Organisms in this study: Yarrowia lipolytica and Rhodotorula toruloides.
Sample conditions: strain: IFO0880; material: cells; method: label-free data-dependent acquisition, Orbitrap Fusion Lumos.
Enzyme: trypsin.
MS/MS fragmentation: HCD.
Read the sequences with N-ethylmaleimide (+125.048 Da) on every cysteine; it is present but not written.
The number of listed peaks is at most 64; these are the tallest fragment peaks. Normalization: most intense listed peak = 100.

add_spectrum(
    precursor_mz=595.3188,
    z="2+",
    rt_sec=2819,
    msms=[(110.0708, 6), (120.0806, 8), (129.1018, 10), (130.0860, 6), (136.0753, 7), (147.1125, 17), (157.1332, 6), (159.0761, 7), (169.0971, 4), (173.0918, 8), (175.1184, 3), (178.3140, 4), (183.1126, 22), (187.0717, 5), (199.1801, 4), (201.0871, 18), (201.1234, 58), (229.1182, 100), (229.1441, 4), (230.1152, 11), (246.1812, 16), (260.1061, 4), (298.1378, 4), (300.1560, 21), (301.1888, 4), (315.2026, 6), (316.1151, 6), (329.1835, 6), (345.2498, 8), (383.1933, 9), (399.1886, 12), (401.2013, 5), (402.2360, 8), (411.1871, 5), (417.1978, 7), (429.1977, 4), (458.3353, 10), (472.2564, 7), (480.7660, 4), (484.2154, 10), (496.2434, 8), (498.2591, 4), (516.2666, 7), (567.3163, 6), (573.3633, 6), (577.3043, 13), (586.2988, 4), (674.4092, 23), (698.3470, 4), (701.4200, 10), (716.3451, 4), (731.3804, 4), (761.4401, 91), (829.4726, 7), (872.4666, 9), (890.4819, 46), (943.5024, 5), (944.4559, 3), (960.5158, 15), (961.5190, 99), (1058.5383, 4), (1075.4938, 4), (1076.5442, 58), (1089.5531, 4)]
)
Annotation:
147.1125: y1+ +K
246.1812: y2+ +V
345.2498: y3+ +V
458.3353: y4+ +L
573.3633: y5+ +D
674.4092: y6+ +T
761.4401: y7+ +S
890.4819: y8+ +E
961.5190: y9+ +A
1076.5442: y10+ +D
229.1182: b2+ +LD
300.1560: b3+ +A
429.1977: b4+ +E
944.4559: b9+
129.1018: y1-H2O+
130.0860: y1-NH3+
872.4666: y8-H2O+
943.5024: y9-H2O+
472.2564: y9-H2O++
1058.5383: y10-H2O+
411.1871: b4-H2O+
201.1234: a2+
401.2013: a4+
159.0761: int. DA-CO
173.0918: int. AE-CO
187.0717: int. DA
201.0871: int. AE
316.1151: int. DAE
417.1978: int. STDL
Best hit: LDAESTDLVVK 0.99
Modified residues: none
Theoretical neutral mass: 1188.6238 Da
Explained intensity: 73%
Observed mass: 1188.623 Da
Residues the ladder does not order: none